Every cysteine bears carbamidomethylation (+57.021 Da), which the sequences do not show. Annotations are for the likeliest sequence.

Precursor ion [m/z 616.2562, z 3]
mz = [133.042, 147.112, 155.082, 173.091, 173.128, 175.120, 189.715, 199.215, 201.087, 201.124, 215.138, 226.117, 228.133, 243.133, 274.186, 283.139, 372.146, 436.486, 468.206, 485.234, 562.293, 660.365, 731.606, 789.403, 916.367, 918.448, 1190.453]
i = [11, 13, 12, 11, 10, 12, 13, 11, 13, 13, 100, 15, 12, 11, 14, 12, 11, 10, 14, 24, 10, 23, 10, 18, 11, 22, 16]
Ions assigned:
  215.14 y2
  226.12 b3
  916.37 b10
  1190.45 b13
  283.14 GPQ internal
  133.04 imm C(cam)
Interpretation: APGSSLGCGEGCGPQGCPV
Reliability: 0.60
Observed mass: 1845.747 Da

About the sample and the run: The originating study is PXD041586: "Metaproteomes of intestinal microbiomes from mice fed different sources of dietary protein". Experimental condition: strain: C57BL/6J; material: feces; treatment: 20% casein protein diet. Protease: trypsin. The spectra come from Q Exactive HF, and fragmentation was by HCD.